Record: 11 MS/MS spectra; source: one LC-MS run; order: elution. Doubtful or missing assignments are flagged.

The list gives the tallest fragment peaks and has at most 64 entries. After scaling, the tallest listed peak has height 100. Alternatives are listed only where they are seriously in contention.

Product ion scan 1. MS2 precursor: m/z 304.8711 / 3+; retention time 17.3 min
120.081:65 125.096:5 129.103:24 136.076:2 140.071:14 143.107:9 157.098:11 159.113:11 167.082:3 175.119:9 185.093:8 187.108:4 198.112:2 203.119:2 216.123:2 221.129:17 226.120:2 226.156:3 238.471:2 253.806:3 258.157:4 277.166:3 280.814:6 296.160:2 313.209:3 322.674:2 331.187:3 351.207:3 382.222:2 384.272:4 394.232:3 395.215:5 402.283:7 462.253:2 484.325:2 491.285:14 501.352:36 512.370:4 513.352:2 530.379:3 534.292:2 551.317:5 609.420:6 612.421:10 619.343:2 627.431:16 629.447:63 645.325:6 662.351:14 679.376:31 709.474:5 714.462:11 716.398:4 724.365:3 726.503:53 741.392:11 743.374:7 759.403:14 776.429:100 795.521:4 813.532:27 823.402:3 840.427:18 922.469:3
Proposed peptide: VSPKVRKV
Confidence: 0.99
PTMs: none
Formula: C41H77N13O10
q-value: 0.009
Source protein: Large ribosomal subunit protein uL30 (RPL7, P18124)
Residues: 101-108
Order taken from the database: R6-K7
Peaks accounted for: a2 (159.11), b2 (187.11), y3-H2O (384.27), y3 (402.28), y4-NH3 (484.33), y4 (501.35), KVRK internal (512.37), PKVRK internal (609.42), y5-NH3 (612.42), y5 (629.45), y6-NH3 (709.47), y6 (726.50), b7 (795.52), y7 (813.53)

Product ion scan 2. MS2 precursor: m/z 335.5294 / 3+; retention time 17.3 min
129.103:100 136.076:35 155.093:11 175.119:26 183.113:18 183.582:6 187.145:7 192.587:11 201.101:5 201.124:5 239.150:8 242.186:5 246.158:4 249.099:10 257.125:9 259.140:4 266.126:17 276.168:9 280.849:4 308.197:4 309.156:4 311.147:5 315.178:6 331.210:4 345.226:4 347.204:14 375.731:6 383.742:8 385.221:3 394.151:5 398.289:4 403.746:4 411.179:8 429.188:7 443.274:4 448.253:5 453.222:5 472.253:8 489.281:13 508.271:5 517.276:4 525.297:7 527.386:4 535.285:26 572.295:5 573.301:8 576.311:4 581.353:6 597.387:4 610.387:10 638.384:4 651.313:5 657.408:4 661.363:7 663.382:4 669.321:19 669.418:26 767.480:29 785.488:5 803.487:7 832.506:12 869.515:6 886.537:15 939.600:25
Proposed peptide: EVIKSTATR
Confidence: 0.90
PTMs: none
Formula: C42H77N13O15
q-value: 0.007
Source protein: Thyroid receptor-interacting protein 11 (TRIP11, Q15643)
Residues: 453-461
Order taken from the database: E1-I3
Peaks accounted for: y1 (175.12), a2 (201.12), y2-NH3 (259.14), y2 (276.17), y3 (347.20), y4 (448.25), y5-H2O (517.28), y5 (535.29), y6 (663.38)

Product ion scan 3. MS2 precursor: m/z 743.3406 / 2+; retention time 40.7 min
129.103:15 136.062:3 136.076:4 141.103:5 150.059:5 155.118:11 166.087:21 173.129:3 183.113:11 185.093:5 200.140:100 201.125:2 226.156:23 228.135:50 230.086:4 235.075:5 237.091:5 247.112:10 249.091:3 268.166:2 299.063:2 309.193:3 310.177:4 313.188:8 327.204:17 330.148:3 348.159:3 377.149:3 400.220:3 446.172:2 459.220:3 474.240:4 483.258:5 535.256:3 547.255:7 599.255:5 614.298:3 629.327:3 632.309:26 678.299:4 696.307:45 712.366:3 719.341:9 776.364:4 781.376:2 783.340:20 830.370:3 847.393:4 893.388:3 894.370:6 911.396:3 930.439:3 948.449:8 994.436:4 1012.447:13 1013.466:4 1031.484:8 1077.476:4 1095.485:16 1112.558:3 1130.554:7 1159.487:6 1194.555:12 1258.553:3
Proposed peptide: no reliable match

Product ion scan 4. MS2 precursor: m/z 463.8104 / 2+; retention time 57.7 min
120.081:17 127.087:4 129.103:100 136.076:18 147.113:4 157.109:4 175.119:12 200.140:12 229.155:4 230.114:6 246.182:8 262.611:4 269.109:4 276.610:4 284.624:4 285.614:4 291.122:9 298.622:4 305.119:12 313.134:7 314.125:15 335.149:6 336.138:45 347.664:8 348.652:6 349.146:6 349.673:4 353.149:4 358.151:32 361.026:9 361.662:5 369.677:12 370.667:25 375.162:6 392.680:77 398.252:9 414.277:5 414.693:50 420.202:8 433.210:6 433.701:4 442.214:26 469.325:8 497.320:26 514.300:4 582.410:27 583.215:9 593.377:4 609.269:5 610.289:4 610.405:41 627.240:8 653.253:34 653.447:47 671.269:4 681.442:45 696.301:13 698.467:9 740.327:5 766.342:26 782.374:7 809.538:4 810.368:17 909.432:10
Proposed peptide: RQIVLAKV
Confidence: 0.90
PTMs: none
Formula: C42H79N13O10
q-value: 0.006
Source protein: Thimet oligopeptidase (THOP1, P52888)
Residues: 553-560
Order taken from the database: R1-I3
Peaks accounted for: y2-NH3 (229.16), y2 (246.18), b3 (398.25), a4 (469.33), b4 (497.32), a5 (582.41), b5-NH3 (593.38), b5 (610.41), a6 (653.45), b6 (681.44), b7 (809.54)

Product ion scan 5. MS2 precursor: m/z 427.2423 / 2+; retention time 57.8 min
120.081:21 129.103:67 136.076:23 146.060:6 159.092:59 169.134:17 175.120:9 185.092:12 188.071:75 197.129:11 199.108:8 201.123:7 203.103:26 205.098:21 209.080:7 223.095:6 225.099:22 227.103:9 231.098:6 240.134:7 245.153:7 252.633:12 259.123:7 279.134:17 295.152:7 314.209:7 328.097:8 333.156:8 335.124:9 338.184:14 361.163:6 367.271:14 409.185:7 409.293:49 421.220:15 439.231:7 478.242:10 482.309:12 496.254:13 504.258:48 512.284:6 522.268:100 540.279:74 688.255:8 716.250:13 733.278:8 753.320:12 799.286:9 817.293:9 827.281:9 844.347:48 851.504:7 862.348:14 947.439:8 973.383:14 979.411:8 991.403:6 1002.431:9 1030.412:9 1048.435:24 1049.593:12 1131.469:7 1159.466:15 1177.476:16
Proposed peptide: HSLTTPVV
Confidence: 0.70
Not ruled out: anything else 0.30
Peaks accounted for: b2 (225.10), y3 (314.21), b3 (338.18), b4-H2O (421.22), b4 (439.23), a5 (512.28), b5-H2O (522.27), b5 (540.28)

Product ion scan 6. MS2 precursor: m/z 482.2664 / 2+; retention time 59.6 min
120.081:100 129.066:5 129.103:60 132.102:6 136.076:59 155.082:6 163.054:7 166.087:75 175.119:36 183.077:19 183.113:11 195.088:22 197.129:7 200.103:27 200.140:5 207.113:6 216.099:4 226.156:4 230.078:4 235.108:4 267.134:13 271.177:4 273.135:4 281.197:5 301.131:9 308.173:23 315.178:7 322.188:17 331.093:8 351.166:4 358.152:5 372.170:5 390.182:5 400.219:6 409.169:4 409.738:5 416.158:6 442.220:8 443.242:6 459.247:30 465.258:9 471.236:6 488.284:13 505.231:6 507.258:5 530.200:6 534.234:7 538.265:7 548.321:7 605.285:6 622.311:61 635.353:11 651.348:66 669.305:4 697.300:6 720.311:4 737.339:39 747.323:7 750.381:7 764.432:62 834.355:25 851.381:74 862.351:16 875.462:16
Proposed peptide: AQLLRDTF
Confidence: 0.90
PTMs: none
Formula: C43H70N12O13
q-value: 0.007
Order taken from the database: A1-Q2, R5-D6
Peaks accounted for: F immonium (120.08), y1 (166.09), b2-NH3 (183.08), b2 (200.10), y2 (267.13), y4 (538.27), y5 (651.35), y6 (764.43), y7-NH3 (875.46)

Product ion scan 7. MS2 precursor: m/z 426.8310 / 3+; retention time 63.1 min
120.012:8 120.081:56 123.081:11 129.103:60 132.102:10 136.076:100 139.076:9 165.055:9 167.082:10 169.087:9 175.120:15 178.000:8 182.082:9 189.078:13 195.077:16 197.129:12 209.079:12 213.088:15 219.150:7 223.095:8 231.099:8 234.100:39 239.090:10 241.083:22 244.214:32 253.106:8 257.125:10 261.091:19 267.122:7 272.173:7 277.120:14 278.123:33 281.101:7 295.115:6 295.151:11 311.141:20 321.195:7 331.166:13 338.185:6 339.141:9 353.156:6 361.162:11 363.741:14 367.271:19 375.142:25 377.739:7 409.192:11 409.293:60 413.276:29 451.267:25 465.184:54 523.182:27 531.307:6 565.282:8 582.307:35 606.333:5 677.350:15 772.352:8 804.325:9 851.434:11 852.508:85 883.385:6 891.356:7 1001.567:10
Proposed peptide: no peptide assigned

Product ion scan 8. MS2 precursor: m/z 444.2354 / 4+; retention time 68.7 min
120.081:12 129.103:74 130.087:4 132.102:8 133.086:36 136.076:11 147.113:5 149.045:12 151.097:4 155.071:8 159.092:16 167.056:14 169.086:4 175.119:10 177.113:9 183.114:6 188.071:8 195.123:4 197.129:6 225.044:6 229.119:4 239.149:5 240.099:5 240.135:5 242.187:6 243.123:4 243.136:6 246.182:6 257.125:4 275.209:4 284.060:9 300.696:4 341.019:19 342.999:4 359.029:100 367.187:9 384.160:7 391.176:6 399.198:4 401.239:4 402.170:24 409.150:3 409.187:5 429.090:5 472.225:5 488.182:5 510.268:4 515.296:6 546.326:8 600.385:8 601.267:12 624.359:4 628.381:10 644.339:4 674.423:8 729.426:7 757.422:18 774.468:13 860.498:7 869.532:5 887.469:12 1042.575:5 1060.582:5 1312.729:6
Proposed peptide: LPM[Oxidation]NEIEAWKAAEKK
Confidence: 0.90
PTMs: oxidation on M3
Formula: C79H128N20O24S
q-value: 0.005
Source protein: 5'-3' exonuclease PLD3 (PLD3, Q8IV08)
Residues: 21-35
Order taken from the database: L1-N4, E7-A8, A11-E13
Peaks accounted for: y1-H2O (129.10), y1-NH3 (130.09), y1 (147.11), W immonium (159.09), y2 (275.21), b4 (472.23), y5 (546.33), b5 (601.27), y6 (674.42), y7 (860.50), precursor 2+ (887.47), y9-H2O (1042.58), y9 (1060.58)

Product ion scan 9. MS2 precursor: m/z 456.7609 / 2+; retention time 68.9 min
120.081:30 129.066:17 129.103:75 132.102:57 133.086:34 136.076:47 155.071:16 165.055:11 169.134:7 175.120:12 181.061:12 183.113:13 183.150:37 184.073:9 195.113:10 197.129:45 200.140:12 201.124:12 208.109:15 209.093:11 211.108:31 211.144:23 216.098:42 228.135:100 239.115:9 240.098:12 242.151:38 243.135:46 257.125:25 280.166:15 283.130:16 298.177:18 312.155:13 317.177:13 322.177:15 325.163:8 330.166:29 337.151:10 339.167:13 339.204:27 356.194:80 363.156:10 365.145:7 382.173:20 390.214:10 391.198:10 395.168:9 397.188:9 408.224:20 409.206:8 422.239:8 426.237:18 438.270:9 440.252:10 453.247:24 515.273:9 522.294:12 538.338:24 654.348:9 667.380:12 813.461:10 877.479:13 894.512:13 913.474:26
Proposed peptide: VQQPLSQI
Confidence: 0.90
PTMs: none
Formula: C40H69N11O13
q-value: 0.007
Source protein: GRB10-interacting GYF protein 2 (GIGYF2, Q6Y7W6)
Residues: 433-440
Order taken from the database: V1-Q2, L5-Q7
Peaks accounted for: y1 (132.10), a2 (200.14), b2-NH3 (211.11), b2 (228.14), y2-H2O (242.15), y2-NH3 (243.14), PLS-H2O internal (280.17), PLS internal (298.18), y3-NH3 (330.17), b3-NH3 (339.17), QPL internal (339.20), b3 (356.19), QPLS internal (426.24), b4 (453.25), y6-H2O (667.38)

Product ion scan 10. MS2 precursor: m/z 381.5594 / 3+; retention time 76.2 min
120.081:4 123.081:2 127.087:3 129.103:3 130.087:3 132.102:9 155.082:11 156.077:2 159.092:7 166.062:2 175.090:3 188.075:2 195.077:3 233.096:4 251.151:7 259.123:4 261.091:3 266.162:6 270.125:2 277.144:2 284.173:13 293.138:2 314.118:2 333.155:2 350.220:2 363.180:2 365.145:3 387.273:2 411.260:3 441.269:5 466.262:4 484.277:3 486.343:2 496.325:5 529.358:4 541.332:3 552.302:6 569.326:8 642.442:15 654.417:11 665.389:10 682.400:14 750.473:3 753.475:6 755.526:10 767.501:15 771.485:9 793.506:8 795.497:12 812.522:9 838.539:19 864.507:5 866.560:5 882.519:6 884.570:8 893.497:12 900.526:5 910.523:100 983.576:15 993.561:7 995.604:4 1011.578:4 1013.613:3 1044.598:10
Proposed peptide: RQRQLLDTI
Confidence: 0.95
PTMs: none
Formula: C48H87N17O15
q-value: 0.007
Source protein: Uncharacterized protein C1orf122 (C1orf122, Q6ZSJ8)
Residues: 50-58
Order taken from the database: R1-R3
Peaks accounted for: y1 (132.10), b3 (441.27), a4 (541.33), b4-NH3 (552.30), b4 (569.33), b5-NH3 (665.39), a6 (767.50), b6 (795.50), b7-NH3 (893.50), b7 (910.52), a8 (983.58), b8-H2O (993.56), b8 (1011.58)

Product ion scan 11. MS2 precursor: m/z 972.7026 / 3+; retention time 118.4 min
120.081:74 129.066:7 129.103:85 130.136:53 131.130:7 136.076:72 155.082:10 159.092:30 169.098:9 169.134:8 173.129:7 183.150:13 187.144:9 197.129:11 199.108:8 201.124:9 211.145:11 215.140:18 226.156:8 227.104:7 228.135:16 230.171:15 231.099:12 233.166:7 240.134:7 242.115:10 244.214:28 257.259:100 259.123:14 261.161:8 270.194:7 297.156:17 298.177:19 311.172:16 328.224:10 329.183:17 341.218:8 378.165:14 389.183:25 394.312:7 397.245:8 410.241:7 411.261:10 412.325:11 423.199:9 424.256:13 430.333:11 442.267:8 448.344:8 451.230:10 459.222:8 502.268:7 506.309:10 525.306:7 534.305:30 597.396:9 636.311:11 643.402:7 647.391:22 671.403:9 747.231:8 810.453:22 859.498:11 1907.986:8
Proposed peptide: none found

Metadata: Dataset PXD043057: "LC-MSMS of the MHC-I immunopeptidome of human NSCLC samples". The sample was prepared from Homo sapiens. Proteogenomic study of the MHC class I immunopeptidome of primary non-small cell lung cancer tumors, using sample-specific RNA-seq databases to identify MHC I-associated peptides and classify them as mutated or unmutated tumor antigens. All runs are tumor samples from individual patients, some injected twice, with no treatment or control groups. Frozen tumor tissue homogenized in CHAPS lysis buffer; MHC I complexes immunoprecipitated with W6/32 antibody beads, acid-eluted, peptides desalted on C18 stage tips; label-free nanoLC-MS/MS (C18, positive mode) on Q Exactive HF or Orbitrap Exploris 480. Sample conditions: material: lung tumor tissue; clinical group: non-small cell lung carcinoma; extract: MHC class I immunoprecipitation (W6/32), eluted peptides. Enzyme: none (no digestion step).